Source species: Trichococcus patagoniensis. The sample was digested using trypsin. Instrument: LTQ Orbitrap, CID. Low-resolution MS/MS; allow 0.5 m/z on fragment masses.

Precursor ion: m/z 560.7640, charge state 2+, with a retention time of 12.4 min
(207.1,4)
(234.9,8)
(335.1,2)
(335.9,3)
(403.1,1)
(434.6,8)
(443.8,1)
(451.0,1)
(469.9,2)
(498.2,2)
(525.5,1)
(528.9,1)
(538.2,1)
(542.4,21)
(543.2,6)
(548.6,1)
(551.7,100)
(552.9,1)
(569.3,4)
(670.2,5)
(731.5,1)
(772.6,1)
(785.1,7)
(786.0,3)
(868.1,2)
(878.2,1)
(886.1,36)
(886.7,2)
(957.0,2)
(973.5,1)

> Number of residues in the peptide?
Residues: 10.

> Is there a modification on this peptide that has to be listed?
Nope.

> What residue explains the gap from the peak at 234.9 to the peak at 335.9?
The step is 101.0; threonine (T) has residue mass 101.0 and matches it.

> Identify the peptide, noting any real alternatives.
1. YATDTAYSTK - 0.99

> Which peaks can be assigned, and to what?
207.1: a2
234.9: b2
335.1: y3
335.9: b3
434.6: y8-18(2+)
498.2: y4
551.7: precursor-18(2+)
569.3: y5
670.2: y6
785.1: y7
868.1: y8-18
886.1: y8